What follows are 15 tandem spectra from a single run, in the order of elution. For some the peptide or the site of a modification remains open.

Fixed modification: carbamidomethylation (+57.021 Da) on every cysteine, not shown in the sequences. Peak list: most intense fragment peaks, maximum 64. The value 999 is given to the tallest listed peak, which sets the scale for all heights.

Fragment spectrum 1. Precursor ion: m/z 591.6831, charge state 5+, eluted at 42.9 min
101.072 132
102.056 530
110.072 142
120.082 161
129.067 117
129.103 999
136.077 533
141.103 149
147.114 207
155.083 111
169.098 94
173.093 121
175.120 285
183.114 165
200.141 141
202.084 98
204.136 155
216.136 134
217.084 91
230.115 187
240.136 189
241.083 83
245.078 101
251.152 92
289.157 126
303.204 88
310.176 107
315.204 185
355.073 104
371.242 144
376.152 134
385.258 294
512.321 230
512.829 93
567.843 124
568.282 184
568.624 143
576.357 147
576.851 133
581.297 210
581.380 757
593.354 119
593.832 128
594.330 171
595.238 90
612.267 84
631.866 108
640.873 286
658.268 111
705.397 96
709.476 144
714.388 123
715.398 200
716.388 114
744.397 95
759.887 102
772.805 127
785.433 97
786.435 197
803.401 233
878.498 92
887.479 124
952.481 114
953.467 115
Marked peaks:
m/z 101.072: immonium Q
m/z 102.056: a(1)
m/z 175.120: y(1)
m/z 240.136: b(2)-H2O
m/z 385.258: y(3)
m/z 512.321: y(9)(2+)
m/z 567.843: y(10)-NH3(2+)
m/z 576.357: y(10)(2+)
m/z 581.380: y(5)
m/z 612.267: b(5)-H2O
m/z 631.866: y(11)-H2O(2+)
m/z 640.873: y(11)(2+)
m/z 658.268: b(11)(2+)
m/z 705.397: y(12)(2+)
m/z 709.476: y(6)
m/z 772.805: b(13)(2+)
Candidate sequences:
* EKEENPDKDDDNDEEQSNLKPVPLR with an M+1 precursor | 0.90

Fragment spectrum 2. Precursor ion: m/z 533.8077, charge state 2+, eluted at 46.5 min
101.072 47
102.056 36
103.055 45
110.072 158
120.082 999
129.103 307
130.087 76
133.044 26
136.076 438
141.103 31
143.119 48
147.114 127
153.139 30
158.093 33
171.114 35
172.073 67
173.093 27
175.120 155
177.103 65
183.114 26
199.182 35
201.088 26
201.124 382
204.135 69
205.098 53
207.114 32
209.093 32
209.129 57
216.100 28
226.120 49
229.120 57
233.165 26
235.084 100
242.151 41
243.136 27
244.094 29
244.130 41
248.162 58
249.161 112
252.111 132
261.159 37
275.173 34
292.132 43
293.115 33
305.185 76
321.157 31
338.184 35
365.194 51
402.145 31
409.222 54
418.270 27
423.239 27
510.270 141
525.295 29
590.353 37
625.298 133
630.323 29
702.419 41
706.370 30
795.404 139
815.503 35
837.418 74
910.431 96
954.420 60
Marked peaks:
m/z 110.072: immonium H
m/z 129.103: y(1)-H2O
m/z 130.087: y(1)-NH3
m/z 147.114: y(1)
m/z 235.084: b(2)-NH3
m/z 248.162: y(2)
m/z 252.111: b(2)
m/z 365.194: b(3)
m/z 525.295: precursor-NH3(2+)
m/z 702.419: y(6)
m/z 706.370: b(6)
m/z 815.503: y(7)
Candidate sequences:
* NHILNNITK | 0.75

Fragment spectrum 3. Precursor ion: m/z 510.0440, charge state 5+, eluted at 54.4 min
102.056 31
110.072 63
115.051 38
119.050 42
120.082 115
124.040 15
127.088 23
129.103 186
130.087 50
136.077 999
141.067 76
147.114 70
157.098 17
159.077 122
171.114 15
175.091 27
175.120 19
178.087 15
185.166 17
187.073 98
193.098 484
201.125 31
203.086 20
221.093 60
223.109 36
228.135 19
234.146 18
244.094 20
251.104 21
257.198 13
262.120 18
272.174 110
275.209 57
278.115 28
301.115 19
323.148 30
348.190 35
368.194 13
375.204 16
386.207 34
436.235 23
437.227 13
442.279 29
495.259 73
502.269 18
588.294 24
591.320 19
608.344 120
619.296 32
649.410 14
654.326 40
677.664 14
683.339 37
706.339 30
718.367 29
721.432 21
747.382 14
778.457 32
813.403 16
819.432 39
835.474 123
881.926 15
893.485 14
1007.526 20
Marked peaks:
m/z 102.056: immonium E
m/z 110.072: immonium H
m/z 115.051: int. GG
m/z 120.082: immonium F
m/z 129.103: y(1)-H2O
m/z 130.087: y(1)-NH3
m/z 136.077: immonium Y
m/z 147.114: y(1)
m/z 193.098: a(2)
m/z 203.086: b(2)-H2O
m/z 221.093: b(2)
m/z 223.109: int. YS-CO
m/z 244.094: int. EN
m/z 251.104: int. YS
m/z 257.198: y(2)-H2O
m/z 262.120: int. FN
m/z 275.209: y(2)
m/z 278.115: b(3)
m/z 375.204: int. NFI
m/z 495.259: y(8)-H2O(2+)
m/z 588.294: y(14)(3+)
m/z 649.410: y(5)
m/z 654.326: y(16)(3+)
m/z 683.339: y(17)(3+)
m/z 747.382: y(12)-H2O(2+)
m/z 778.457: y(6)
m/z 813.403: y(13)(2+)
m/z 881.926: y(14)(2+)
m/z 893.485: y(7)
m/z 1007.526: y(8)
Candidate sequences:
* GYGGYSPTHNNDKFNDENFIKK with an M+1 precursor | 0.99

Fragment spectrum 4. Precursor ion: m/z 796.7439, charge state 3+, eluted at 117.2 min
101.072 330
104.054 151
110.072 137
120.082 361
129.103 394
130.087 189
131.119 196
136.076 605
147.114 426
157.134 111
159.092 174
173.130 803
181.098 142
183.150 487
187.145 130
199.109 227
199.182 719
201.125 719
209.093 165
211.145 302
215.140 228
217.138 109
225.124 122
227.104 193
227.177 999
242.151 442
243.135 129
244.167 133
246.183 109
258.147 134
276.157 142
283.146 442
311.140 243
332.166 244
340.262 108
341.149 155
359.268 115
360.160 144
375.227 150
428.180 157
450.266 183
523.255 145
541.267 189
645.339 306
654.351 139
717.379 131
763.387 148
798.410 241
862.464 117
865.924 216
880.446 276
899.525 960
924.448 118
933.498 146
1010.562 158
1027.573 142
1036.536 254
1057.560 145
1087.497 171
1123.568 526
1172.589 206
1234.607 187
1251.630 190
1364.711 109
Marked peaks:
m/z 101.072: immonium Q
m/z 104.054: immonium M
m/z 129.103: y(1)-H2O
m/z 130.087: y(1)-NH3
m/z 147.114: y(1)
m/z 173.130: a(2)
m/z 201.125: b(2)
m/z 246.183: y(2)
m/z 332.166: b(3)
m/z 341.149: int. PEN
m/z 359.268: y(3)
m/z 360.160: int. MID
m/z 428.180: int. PENS
m/z 450.266: y(8)(2+)
m/z 541.267: int. PENSI
m/z 654.351: int. PENSII
m/z 899.525: y(8)
m/z 1010.562: y(9)-NH3
Candidate sequences:
* TVMIDVDEDSAALQPENSIIVK with an M+1 precursor | 0.90

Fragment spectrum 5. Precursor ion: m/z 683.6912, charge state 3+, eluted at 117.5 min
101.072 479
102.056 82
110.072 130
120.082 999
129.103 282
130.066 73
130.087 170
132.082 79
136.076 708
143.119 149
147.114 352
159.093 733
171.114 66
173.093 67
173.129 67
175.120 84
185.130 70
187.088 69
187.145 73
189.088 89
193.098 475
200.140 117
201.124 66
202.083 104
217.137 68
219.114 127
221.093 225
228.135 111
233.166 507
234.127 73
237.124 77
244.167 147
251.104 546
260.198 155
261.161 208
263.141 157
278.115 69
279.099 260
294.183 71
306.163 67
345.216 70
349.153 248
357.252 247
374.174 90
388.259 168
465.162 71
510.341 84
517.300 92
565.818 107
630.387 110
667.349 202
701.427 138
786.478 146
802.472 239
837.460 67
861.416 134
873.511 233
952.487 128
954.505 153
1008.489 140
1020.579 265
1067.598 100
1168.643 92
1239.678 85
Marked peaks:
m/z 101.072: immonium Q
m/z 102.056: immonium E
m/z 110.072: immonium H
m/z 120.082: immonium F
m/z 129.103: y(1)-H2O
m/z 130.087: y(1)-NH3
m/z 147.114: y(1)
m/z 187.145: y(3)(2+)
m/z 233.166: a(2)
m/z 260.198: y(2)
m/z 261.161: b(2)
m/z 349.153: int. SNF
m/z 510.341: y(4)
m/z 954.505: y(8)
m/z 1067.598: y(9)
m/z 1168.643: y(10)
m/z 1239.678: y(11)
Candidate sequences:
* LFASNFEATLNQSDHLLK with an M+1 precursor | 0.98

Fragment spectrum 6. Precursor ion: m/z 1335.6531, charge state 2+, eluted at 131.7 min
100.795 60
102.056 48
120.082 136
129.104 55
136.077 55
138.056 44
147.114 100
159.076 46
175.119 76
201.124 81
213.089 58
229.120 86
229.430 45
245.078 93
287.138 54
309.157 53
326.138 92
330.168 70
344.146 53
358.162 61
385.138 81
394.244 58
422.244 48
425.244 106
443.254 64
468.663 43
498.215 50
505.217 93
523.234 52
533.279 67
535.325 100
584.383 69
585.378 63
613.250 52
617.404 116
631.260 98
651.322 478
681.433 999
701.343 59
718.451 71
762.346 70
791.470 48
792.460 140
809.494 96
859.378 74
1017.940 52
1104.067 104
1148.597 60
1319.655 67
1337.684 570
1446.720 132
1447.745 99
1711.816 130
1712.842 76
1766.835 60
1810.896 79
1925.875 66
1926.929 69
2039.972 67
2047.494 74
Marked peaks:
m/z 102.056: a(1)
m/z 129.104: y(1)-H2O
m/z 147.114: y(1)
m/z 201.124: a(2)
m/z 229.120: b(2)
m/z 309.157: int. PPN
m/z 326.138: b(3)-H2O
m/z 344.146: b(3)
m/z 358.162: int. LDE
m/z 422.244: int. PPNL
m/z 535.325: int. PPNLI
m/z 584.383: y(5)
m/z 613.250: b(6)-H2O
m/z 631.260: b(6)
m/z 681.433: y(6)
m/z 792.460: y(7)-NH3
m/z 809.494: y(7)
m/z 859.378: b(8)
m/z 1711.816: y(15)
m/z 1810.896: y(16)
Candidate sequences:
* EVDESALDVDSDDLDEIQPPNLIK with an M+1 precursor | 0.90

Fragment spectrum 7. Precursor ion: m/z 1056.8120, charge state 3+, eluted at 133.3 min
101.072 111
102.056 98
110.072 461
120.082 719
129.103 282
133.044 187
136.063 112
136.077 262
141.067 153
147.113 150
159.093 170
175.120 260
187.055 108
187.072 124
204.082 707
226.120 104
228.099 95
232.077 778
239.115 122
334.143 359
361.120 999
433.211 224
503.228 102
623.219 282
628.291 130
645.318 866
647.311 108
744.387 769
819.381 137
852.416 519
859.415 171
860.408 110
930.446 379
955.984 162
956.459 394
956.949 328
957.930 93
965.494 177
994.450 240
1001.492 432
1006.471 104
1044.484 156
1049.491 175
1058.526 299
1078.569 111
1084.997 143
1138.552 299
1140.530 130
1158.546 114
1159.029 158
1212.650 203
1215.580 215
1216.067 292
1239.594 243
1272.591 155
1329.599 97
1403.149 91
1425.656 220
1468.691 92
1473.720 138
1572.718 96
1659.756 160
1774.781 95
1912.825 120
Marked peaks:
m/z 101.072: immonium Q
m/z 102.056: immonium E
m/z 110.072: immonium H
m/z 120.082: immonium F
m/z 133.044: a(1)
m/z 159.093: immonium W
m/z 175.120: y(1)
m/z 187.072: int. AD
m/z 204.082: a(2)
m/z 226.120: int. PQ
m/z 232.077: b(2)
m/z 239.115: int. TH
m/z 361.120: b(3)
m/z 623.219: b(5)
m/z 628.291: y(5)-NH3
m/z 645.318: y(5)
m/z 744.387: y(6)
m/z 859.415: y(7)
m/z 930.446: y(8)
m/z 1001.492: y(9)
m/z 1049.491: y(18)(2+)
m/z 1084.997: y(19)(2+)
m/z 1138.552: y(10)
m/z 1158.546: y(20)(2+)
m/z 1215.580: y(21)(2+)
m/z 1239.594: y(11)
m/z 1329.599: y(23)(2+)
m/z 1403.149: y(24)(2+)
m/z 1425.656: y(12)
m/z 1572.718: y(13)
m/z 1659.756: y(14)
m/z 1774.781: y(15)
Candidate sequences:
* CAEFDLNFASVHDSFWTHAADVPQMNR with an M+3 precursor | 0.95

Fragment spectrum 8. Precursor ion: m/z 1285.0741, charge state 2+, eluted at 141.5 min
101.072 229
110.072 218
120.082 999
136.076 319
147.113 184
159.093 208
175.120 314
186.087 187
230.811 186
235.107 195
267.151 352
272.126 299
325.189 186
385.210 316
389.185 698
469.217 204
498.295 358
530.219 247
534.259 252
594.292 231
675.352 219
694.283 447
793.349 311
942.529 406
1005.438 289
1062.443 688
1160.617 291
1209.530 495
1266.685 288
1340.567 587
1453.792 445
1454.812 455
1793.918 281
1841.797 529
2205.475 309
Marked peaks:
m/z 101.072: immonium Q
m/z 120.082: immonium F
m/z 136.076: immonium Y
m/z 147.113: y(1)
m/z 267.151: a(2)
m/z 389.185: int. PYQ
m/z 534.259: y(5)
m/z 694.283: y(6)
m/z 793.349: y(7)
m/z 1005.438: y(9)
m/z 1062.443: y(10)
m/z 1209.530: y(11)
m/z 1340.567: y(12)
m/z 1841.797: y(16)
Candidate sequences:
* FFNSETPYQIMFGPDVCGSENK with an M+2 precursor | 0.90

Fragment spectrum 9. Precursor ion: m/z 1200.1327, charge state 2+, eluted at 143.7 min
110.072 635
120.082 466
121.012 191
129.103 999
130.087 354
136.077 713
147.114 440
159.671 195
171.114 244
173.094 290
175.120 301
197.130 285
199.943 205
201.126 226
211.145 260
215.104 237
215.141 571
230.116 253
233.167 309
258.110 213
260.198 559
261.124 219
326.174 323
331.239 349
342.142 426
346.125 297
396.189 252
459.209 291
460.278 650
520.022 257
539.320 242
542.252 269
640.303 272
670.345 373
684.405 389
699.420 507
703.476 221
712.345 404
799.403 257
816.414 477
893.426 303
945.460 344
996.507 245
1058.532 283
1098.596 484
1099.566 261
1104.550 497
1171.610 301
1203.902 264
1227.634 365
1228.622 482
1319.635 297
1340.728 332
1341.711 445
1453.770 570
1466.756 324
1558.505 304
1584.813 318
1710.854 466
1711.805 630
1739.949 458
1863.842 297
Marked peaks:
m/z 120.082: immonium F
m/z 129.103: y(1)-H2O
m/z 130.087: y(1)-NH3
m/z 136.077: immonium Y
m/z 147.114: y(1)
m/z 197.130: b(2)-H2O
m/z 215.141: b(2)
m/z 260.198: y(2)
m/z 326.174: b(3)-H2O
m/z 331.239: y(3)
m/z 346.125: int. TED
m/z 459.209: b(4)
m/z 460.278: y(4)
m/z 542.252: b(5)-H2O
m/z 670.345: b(6)-H2O
m/z 799.403: b(7)-NH3
m/z 816.414: b(7)
m/z 945.460: b(8)
m/z 1058.532: b(9)
m/z 1098.596: y(9)
m/z 1171.610: b(10)
m/z 1227.634: y(10)
m/z 1340.728: y(11)
m/z 1453.770: y(12)
Candidate sequences:
* ITEDTKQELIEYTNFIEALK with an M+1 precursor | 0.99

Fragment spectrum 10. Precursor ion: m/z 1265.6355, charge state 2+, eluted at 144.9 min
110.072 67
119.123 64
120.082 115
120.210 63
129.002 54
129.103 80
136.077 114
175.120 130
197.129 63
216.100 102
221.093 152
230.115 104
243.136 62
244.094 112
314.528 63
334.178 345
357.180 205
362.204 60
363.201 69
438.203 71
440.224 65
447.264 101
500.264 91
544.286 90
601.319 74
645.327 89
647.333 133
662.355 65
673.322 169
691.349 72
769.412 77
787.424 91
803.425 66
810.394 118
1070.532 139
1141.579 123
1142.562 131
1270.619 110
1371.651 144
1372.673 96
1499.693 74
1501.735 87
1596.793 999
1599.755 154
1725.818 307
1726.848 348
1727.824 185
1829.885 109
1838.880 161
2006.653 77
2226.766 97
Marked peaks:
m/z 110.072: immonium H
m/z 120.082: immonium F
m/z 136.077: immonium Y
m/z 175.120: y(1)
m/z 216.100: int. NE-CO
m/z 221.093: b(2)
m/z 230.115: int. GAT
m/z 243.136: int. EI
m/z 244.094: int. NE
m/z 334.178: b(3)
m/z 357.180: int. INE
m/z 363.201: y(3)
m/z 447.264: b(4)
m/z 500.264: y(4)
m/z 544.286: b(5)-NH3
m/z 647.333: y(5)
m/z 673.322: b(6)-NH3
m/z 803.425: b(7)
m/z 810.394: y(6)
m/z 1070.532: y(8)
m/z 1141.579: y(9)
m/z 1270.619: y(10)
m/z 1371.651: y(11)
m/z 1596.793: y(14)
m/z 1725.818: y(15)
m/z 1838.880: y(16)
Candidate sequences:
* YGLINEIEPGATEAFIYFHSTR with an M+2 precursor | 0.99

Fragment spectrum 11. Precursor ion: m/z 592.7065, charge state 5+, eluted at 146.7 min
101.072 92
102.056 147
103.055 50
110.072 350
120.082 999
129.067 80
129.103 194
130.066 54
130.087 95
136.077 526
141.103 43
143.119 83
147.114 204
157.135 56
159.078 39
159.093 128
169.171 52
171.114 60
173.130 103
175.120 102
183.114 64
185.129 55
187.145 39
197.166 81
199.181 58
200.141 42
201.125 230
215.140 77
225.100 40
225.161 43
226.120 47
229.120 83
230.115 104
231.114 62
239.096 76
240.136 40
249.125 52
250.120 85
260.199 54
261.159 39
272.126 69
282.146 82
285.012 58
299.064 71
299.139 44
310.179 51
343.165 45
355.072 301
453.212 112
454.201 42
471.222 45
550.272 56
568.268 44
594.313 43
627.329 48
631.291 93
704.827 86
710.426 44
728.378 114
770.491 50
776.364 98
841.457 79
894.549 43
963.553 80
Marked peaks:
m/z 101.072: a(1)
m/z 102.056: immonium E
m/z 110.072: immonium H
m/z 120.082: immonium F
m/z 129.103: y(1)-H2O
m/z 130.087: y(1)-NH3
m/z 136.077: immonium Y
m/z 147.114: y(1)
m/z 157.135: int. AL-CO
m/z 159.093: immonium W
m/z 185.129: int. AL
m/z 201.125: int. LD-CO
m/z 225.100: b(2)-H2O
m/z 229.120: int. LD
m/z 260.199: y(2)
m/z 343.165: int. NLD
m/z 453.212: b(4)-H2O
m/z 454.201: b(4)-NH3
m/z 471.222: b(4)
m/z 550.272: b(5)-H2O
m/z 710.426: y(6)
m/z 894.549: y(8)
Candidate sequences:
* QNLDPFNYYTDKEIWHALELAHLK with an M+1 precursor | 0.85

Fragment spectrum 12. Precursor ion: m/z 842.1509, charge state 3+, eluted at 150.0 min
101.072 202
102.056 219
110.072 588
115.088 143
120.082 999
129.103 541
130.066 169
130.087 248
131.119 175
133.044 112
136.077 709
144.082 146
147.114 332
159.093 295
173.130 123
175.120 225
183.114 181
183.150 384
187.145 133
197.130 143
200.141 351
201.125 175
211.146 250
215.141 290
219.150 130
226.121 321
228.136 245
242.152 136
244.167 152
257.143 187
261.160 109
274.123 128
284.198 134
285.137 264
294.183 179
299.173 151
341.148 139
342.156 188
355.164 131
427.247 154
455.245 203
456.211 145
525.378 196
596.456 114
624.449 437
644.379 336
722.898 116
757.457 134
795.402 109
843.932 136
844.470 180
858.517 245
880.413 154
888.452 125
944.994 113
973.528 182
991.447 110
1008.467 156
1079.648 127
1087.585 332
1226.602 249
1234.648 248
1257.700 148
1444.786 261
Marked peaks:
m/z 101.072: immonium Q
m/z 102.056: immonium E
m/z 120.082: immonium F
m/z 175.120: y(1)
m/z 257.143: y(4)-H2O(2+)
m/z 284.198: int. LIG
m/z 355.164: int. PQE
m/z 456.211: int. PQET
m/z 525.378: b(5)
m/z 596.456: a(6)
m/z 624.449: b(6)
m/z 644.379: y(5)
m/z 722.898: y(12)(2+)
m/z 757.457: y(6)
m/z 858.517: y(7)
m/z 973.528: y(8)
m/z 1079.648: b(10)
m/z 1087.585: y(9)
m/z 1234.648: y(10)
m/z 1444.786: y(12)
Candidate sequences:
* KLIGIVPQETPLFNDTILENIR with an M+1 precursor | 0.90

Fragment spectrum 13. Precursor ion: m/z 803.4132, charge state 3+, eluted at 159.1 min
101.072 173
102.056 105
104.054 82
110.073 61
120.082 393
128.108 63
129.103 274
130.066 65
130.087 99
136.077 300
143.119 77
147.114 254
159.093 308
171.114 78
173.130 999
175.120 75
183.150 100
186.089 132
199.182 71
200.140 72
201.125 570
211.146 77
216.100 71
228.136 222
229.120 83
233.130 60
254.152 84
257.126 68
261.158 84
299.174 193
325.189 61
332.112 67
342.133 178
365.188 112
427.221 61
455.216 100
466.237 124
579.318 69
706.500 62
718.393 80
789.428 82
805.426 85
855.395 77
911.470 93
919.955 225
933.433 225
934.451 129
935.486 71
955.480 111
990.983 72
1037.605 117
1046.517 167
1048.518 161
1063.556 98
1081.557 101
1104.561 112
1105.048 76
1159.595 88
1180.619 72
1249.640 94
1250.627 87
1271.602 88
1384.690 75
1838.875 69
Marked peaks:
m/z 101.072: immonium Q
m/z 102.056: immonium E
m/z 104.054: immonium M
m/z 129.103: y(1)-H2O
m/z 130.087: y(1)-NH3
m/z 147.114: y(1)
m/z 159.093: immonium W
m/z 173.130: a(2)
m/z 186.089: int. NA
m/z 200.140: int. IN-CO
m/z 201.125: b(2)
m/z 228.136: int. IN
m/z 229.120: int. DI
m/z 257.126: int. NAA
m/z 299.174: int. INA
m/z 365.188: y(3)
m/z 466.237: y(4)
m/z 579.318: y(5)
m/z 919.955: y(15)(2+)
m/z 933.433: b(9)
m/z 955.480: y(16)(2+)
m/z 990.983: y(17)(2+)
m/z 1046.517: b(10)
m/z 1063.556: y(9)
m/z 1104.561: y(19)(2+)
m/z 1159.595: b(11)
m/z 1249.640: y(10)
m/z 1838.875: y(15)
Candidate sequences:
* TVINAAPEDIIWENLQLTSMK plus a sodium ion in place of a proton (+21.982 Da), site not determined | 0.90

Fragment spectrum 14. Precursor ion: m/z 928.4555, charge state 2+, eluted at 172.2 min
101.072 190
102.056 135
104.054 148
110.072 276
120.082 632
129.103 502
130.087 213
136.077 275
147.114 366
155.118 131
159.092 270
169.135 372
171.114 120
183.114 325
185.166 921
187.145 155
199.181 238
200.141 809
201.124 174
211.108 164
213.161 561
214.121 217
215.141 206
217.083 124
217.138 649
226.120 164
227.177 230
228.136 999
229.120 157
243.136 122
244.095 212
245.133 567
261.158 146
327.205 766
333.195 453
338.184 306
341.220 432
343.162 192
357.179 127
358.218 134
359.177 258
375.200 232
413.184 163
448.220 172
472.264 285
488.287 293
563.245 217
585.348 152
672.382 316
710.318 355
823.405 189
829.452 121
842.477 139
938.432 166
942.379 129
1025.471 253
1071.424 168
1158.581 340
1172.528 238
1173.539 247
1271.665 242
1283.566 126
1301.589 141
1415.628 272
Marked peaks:
m/z 101.072: immonium Q
m/z 120.082: immonium F
m/z 129.103: y(1)-H2O
m/z 130.087: y(1)-NH3
m/z 147.114: y(1)
m/z 159.092: immonium W
m/z 185.166: a(2)
m/z 213.161: b(2)
m/z 327.205: b(3)
m/z 333.195: y(2)
m/z 343.162: int. NLD
m/z 357.179: int. LDQ
m/z 448.220: y(3)
m/z 563.245: y(4)
m/z 710.318: y(5)
m/z 823.405: y(6)
m/z 938.432: y(7)
m/z 1025.471: y(8)
m/z 1172.528: y(9)
m/z 1173.539: y(9) iso1
m/z 1283.566: y(10)-NH3
m/z 1415.628: y(11)
Candidate sequences:
* LVNLDQFSDIFDDWK with an M+1 precursor | 0.99

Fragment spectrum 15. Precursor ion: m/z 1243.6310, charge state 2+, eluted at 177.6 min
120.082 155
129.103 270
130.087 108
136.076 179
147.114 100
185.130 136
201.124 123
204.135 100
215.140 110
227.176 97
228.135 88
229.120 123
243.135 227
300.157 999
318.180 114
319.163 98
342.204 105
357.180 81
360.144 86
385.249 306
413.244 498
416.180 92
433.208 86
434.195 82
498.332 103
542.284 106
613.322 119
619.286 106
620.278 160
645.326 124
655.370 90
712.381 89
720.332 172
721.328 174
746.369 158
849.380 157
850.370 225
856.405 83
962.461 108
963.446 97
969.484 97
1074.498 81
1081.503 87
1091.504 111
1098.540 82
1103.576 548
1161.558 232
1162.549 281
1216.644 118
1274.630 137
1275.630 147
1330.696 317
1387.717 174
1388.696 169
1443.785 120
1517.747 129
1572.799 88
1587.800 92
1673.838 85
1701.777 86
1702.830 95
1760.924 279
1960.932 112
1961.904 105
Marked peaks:
m/z 129.103: y(1)-H2O
m/z 130.087: y(1)-NH3
m/z 147.114: y(1)
m/z 185.130: b(2)
m/z 201.124: int. DL-CO
m/z 204.135: y(2)
m/z 215.140: int. IE-CO
m/z 227.176: int. LI
m/z 229.120: int. DL
m/z 243.135: int. IE
m/z 300.157: b(3)
m/z 319.163: y(3)
m/z 342.204: int. DLI
m/z 385.249: a(4)
m/z 413.244: b(4)
m/z 416.180: y(4)-H2O
m/z 434.195: y(4)
m/z 620.278: y(5)
m/z 655.370: b(6)
m/z 721.328: y(6)
m/z 850.370: y(7)
m/z 963.446: y(8)
m/z 969.484: b(9)
m/z 1074.498: y(9)-NH3
m/z 1081.503: b(10)-NH3
m/z 1091.504: y(9)
m/z 1098.540: b(10)
m/z 1162.549: y(10)
m/z 1275.630: y(11)
m/z 1388.696: y(12)
m/z 1517.747: y(13)
m/z 1702.830: y(15)
m/z 1960.932: y(17)
Candidate sequences:
* LADLIEENAELLAQIETWDN[Deamidated]GK | 0.45
* LADLIEENAELLAQ[Deamidated]IETWDNGK | 0.15

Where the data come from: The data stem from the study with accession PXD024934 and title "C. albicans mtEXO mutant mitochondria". The sample was prepared from Candida albicans. The study examines how loss of the main mitochondrial RNA-degrading complex (mtEXO) changes the mitochondrial proteome of Candida albicans. Proteins from mitochondria isolated from mutant and control strains were compared by LC-MS/MS. Recorded for this sample: material: isolated mitochondria; extract: FASP trypsin digest. The peptides result from digestion with trypsin. The mass spectrometer used was LTQ Orbitrap Elite, with HCD as the fragmentation method.